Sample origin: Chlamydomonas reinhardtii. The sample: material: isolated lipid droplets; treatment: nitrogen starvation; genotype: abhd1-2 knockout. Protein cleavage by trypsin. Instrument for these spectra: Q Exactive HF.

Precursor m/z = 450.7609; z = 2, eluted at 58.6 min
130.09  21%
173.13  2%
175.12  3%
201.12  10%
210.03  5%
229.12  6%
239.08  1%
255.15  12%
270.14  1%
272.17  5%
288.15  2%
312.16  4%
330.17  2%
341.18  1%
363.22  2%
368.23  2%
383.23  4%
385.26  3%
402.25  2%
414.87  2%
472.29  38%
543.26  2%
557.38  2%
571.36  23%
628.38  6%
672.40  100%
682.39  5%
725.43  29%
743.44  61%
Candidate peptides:
1) DLTVISPR | probable, 90%
2) DLTVSIPR | outside chance, 5%
These differ by one swap of neighbours.
Modified residues: none; Calculated monoisotopic mass: 899.5076 Da; Backbone bonds with an ion: 5 of 7; Species: Chlamydomonas reinhardtii; Termini: one end was not made by the enzyme; Order not fixed by the main ion series: D1-L2, I5-S6
What each peak is under the best match:
ion	m/z
y6	672.40
y4	472.29
y5	571.36
y2-NH3	255.15
a2	201.12
b2	229.12
y2	272.17
b3-H2O	312.16
y1	175.12
b3	330.17